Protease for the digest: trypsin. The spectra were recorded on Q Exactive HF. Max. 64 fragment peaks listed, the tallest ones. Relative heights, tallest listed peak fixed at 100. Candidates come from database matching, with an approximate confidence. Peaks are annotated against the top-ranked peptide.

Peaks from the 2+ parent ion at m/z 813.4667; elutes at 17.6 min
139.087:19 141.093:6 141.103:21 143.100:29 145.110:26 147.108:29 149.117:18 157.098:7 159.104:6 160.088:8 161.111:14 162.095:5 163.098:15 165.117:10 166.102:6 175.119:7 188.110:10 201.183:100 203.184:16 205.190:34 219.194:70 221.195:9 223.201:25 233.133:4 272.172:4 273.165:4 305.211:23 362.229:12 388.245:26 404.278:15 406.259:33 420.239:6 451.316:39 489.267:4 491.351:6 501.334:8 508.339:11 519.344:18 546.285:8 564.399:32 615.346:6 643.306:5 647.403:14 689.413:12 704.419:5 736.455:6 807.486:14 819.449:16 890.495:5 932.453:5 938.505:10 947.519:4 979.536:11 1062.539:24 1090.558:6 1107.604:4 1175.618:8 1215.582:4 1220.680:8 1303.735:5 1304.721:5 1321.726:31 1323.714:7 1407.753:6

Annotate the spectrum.
whole tag at 305.21, b1 at 406.26, y1 at 451.32, a2 at 491.35, b2-18 at 501.33, b2 at 519.34, y2 at 564.40, b3 at 647.40, b4 at 704.42, y4 at 736.46, y5 at 807.49, b5 at 819.45, b6 at 890.50, b7 at 947.52, y7 at 979.54, b8 at 1062.54, y8-17 at 1090.56, y8 at 1107.60, b9 at 1175.62, y9 at 1220.68

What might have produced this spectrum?
1. (+304.21)-TIQGDAGDLK(+304.21) (prob. 0.99)

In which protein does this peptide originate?
N-ethylmaleimide-sensitive factor attachment protein, beta b (A0A3Q1ES28), residues 266 to 275; the same sequence is also encoded elsewhere (other genes: 2).

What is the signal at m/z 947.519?
m/z 947.519 = b7; the first 7 residues (TIQGDAG), charge 1+.

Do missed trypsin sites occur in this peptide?
Missed cleavages: none.